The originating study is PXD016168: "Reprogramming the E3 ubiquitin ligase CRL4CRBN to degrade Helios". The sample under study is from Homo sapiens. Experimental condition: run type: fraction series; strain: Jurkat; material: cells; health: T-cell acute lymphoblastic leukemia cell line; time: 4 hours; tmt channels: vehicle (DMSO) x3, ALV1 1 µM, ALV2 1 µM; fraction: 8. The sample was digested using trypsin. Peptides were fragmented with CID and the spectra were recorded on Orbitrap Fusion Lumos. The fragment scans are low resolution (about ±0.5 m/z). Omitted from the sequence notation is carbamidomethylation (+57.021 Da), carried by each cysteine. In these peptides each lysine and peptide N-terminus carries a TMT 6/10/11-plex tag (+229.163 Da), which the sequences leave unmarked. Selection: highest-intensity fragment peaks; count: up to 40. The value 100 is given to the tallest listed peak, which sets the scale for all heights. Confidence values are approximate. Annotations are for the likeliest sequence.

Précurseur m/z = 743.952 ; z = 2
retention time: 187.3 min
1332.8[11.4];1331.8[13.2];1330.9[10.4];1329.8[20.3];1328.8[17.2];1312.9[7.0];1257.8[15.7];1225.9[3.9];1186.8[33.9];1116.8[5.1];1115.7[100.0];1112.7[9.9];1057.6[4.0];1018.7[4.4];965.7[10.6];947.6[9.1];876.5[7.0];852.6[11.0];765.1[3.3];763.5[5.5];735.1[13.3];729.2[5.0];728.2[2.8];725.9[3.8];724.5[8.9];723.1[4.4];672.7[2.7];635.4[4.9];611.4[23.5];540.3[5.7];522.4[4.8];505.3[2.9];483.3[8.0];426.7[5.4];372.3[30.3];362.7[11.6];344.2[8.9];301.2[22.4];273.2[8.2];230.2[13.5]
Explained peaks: 635.4 (y5) | 763.5 (y6 +Q) | 876.5 (y7 +L) | 947.6 (y8 +A) | 1018.7 (y9 +A) | 1115.7 (y10 +P) | 1186.8 (y11 +A) | 301.2 (b1 +A) | 372.3 (b2 +A) | 540.3 (b4 +PA) | 611.4 (b5 +A) | 724.5 (b6 +L) | 852.6 (b7 +Q) | 965.7 (b8 +L) | 1112.7 (b9 +F) | 1225.9 (b10 +L) | 1312.9 (b11 +S) | 505.3 (y4-17) | 273.2 (a1) | 344.2 (a2) | 735.1 (p-18^2) | 1116.8 (y10 13C)
Best candidate: AAPAALQLFLSR
Estimated probability: 99%
Other possibilities: none in contention
Mods: only the fixed ones | Intensity explained: 68% | Bonds covered: 11 of 11 | From protein: Capping protein, Arp2/3 and myosin-I linker protein 2 (CARMIL2, Q6F5E8) | Location: 449-460 | Protein's organism: Homo sapiens | Precursor neutral mass: 1485.889 Da